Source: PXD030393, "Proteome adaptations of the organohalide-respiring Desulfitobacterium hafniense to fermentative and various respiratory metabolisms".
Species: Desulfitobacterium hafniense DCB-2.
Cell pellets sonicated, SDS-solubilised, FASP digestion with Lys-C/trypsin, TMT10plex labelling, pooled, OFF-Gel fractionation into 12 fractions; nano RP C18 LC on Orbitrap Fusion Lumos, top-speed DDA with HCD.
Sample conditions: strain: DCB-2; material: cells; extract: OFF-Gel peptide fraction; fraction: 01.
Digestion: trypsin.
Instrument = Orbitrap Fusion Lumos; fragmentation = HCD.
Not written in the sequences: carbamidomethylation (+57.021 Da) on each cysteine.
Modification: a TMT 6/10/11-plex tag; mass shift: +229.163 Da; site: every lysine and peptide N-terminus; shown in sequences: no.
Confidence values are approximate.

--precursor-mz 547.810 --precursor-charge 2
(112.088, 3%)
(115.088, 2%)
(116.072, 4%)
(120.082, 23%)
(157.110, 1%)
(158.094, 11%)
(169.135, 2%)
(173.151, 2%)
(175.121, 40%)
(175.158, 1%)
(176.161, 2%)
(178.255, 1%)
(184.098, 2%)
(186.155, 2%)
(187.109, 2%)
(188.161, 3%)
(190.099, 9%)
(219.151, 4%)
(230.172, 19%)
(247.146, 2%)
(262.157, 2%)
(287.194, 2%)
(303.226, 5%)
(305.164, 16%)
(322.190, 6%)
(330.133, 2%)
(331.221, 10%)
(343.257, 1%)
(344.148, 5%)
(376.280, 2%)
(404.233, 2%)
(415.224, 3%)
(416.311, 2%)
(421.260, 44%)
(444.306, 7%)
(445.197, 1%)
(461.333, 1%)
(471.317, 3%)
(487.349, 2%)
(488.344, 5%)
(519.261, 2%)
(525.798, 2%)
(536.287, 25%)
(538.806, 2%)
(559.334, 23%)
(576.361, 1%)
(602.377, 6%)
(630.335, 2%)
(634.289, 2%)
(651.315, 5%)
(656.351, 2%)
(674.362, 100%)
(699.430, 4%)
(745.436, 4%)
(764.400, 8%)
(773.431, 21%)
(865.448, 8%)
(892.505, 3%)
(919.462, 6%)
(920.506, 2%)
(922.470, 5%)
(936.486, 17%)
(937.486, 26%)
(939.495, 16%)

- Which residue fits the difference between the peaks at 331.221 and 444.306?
  That is a gap of 113.085, so it matches leucine or isoleucine (L/I) (residue mass 113.084).

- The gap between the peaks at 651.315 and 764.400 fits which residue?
  The match is leucine or isoleucine (L/I): gap 113.085, residue mass 113.084.

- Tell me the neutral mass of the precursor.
  1093.605 Da, from (m/z − 1.00728) × 2.

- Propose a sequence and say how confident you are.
  TLDDVFR
Conf.: 0.99

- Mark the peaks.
  imm. R-NH3 = 112.088, imm. F = 120.082, y1-H2O = 157.110, y1-NH3 = 158.094, y1 = 175.121, VF-CO internal = 219.151, tag ion = 230.172, VF internal = 247.146, a1 = 303.226, y2-NH3 = 305.164, y2 = 322.190, DDV internal = 330.133, b1 = 331.221, LDD internal = 344.148, y3-NH3 = 404.233, a2 = 416.311, y3 = 421.260, b2 = 444.306, y4-NH3 = 519.261, y4 = 536.287, parent-H2O^2+ = 538.806, b3 = 559.334, y5-NH3 = 634.289, y5 = 651.315, b4-H2O = 656.351, b4 = 674.362, a5 = 745.436, y6 = 764.400, b5 = 773.431, a6 = 892.505, b6 = 920.506

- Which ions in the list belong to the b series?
  b1, b2, b3, b4, b5 and b6.

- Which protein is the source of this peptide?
  Penicillin-binding protein 2 (Dhaf_4348, B8FVF1), residues 278 to 284.